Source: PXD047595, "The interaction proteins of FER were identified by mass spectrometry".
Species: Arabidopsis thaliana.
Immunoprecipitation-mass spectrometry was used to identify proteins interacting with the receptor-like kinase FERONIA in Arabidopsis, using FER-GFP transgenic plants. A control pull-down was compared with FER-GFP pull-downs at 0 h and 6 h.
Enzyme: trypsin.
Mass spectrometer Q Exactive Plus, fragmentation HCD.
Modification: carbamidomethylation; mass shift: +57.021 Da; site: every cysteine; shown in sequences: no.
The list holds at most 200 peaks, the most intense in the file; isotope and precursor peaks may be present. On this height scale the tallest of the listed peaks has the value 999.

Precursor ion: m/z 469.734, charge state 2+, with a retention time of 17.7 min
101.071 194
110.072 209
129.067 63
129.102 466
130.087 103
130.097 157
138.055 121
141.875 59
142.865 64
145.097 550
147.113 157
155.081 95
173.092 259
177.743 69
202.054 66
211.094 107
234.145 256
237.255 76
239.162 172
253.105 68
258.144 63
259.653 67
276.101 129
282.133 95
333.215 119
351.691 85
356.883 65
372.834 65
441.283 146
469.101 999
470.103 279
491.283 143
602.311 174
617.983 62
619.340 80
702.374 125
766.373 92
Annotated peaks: y1 +K at 147.113; y2 +S at 234.145; y3 +V at 333.215; y5 +SA at 491.283; y6 +Q at 619.340; y7 +M(ox) at 766.373; b2 +TA at 173.092; y1-18 at 129.102; y1-17 at 130.087; y6-17 at 602.311; b2-18 at 155.081; a2 at 145.097; internal-SAV at 258.144; internal-M(ox)Q at 276.101; imm Q at 101.071
Proposed peptide: TAM(ox)QSAVSK
P(correct): 99%
Mods: oxidation on M3
Calculated mass: 937.4539 Da
Share of listed intensity explained: 47%
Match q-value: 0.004
Observed mass: 937.453 Da